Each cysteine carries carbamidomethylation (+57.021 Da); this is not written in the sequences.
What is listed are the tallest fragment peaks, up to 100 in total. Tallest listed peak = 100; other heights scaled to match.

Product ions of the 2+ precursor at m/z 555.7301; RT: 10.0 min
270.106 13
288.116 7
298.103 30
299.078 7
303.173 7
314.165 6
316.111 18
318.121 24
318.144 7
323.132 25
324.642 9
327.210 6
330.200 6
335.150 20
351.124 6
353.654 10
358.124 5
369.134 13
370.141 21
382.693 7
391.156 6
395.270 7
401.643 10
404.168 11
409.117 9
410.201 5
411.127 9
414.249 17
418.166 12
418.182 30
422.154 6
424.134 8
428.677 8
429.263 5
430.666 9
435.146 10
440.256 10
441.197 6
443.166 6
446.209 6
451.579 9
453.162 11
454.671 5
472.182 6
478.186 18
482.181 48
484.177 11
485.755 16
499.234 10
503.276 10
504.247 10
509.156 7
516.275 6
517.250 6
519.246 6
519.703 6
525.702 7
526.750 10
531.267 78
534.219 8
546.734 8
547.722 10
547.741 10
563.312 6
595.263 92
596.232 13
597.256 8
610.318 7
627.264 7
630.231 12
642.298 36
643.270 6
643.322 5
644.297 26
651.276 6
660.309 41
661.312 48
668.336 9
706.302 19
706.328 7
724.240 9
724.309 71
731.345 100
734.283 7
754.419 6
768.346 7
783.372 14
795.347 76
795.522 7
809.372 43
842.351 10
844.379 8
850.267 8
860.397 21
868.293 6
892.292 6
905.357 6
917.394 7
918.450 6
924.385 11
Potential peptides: {"EGEAEIM[+15.9949]CR": "almost certain"}
Elemental formula: C42H71N13O18S2
Precursor mass error: -2.2 ppm
Explained intensity: 45%
Bonds covered: 6 of 8
Neutral mass: 1109.446 Da
Assignments: y6-CH4SO = 731.345, y4 = 595.263, y4-CH4SO = 531.267, y6 = 795.347, y5 = 724.309, y3 = 482.181, y5-CH4SO = 660.309, y3-CH4SO = 418.182, b3-H2O = 298.103, y2-NH3 = 318.121, y2 = 335.150, y5-H2O = 706.302, b3 = 316.111, b4-H2O = 369.134, y7 = 924.385, y5-H2O²⁺ = 353.654, precursor-H2O²⁺ = 546.734, a3 = 288.116

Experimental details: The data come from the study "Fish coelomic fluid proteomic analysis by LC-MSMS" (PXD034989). Whole fluids stacked on NuPAGE gel and in-gel trypsin digested; HPLC fractions digested in solution. nanoLC on Aurora C18 column with 120 min (fluids) or 40 min (fractions) gradient, timsTOF Pro PASEF DDA. Digestion: trypsin. Spectra from timsTOF Pro.